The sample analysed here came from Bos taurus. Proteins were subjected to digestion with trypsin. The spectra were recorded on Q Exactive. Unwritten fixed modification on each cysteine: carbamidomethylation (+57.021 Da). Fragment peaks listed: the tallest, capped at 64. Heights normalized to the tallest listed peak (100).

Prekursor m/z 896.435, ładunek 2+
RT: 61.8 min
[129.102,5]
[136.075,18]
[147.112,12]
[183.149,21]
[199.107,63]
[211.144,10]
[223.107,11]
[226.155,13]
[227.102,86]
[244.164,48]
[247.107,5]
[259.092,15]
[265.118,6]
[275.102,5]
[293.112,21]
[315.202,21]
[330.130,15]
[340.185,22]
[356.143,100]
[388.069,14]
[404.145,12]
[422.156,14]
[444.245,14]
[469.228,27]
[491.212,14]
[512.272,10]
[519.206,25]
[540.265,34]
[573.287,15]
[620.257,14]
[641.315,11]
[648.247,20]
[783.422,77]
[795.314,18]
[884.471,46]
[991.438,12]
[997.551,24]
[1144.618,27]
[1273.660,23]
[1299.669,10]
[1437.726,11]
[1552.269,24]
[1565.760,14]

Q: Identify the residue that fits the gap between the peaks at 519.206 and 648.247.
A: With a residue mass of 129.043, glutamate (E) matches the gap of 129.041.

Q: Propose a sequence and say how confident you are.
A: PEEYEFLTPIEEAPK (99%)

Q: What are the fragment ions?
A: 147.112 (y(1)), 244.164 (y(2)), 315.202 (y(3)), 444.245 (y(4)), 573.287 (y(5)), 783.422 (y(7)), 884.471 (y(8)), 997.551 (y(9)), 1144.618 (y(10)), 1273.660 (y(11)), 1565.760 (y(13)), 227.102 (b(2)), 356.143 (b(3)), 519.206 (b(4)), 648.247 (b(5)), 795.314 (b(6)), 129.102 (y(1)-H2O), 226.155 (y(2)-H2O), 991.438 (b(8)-H2O), 199.107 (a(2)), 491.212 (a(4)), 620.257 (a(5)), 183.149 (int. PI-CO), 211.144 (int. PI), 259.092 (int. EE), 265.118 (int. EY-CO), 275.102 (int. EY-H2O), 293.112 (int. EY), 330.130 (int. EEA), 340.185 (int. PIE), 404.145 (int. EEY-H2O), 422.156 (int. EEY), 469.228 (int. PIEE), 540.265 (int. PIEEA), 136.075 (Y immonium)

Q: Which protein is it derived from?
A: Rho GDP-dissociation inhibitor 2 (ARHGDIB, Q9TU03), residues 149 to 163.

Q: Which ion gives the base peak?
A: The ion b(3) accounts for m/z 356.143: the first 3 residues (PEE), charge 1+.

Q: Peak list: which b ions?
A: b2, b3, b4, b5 and b6.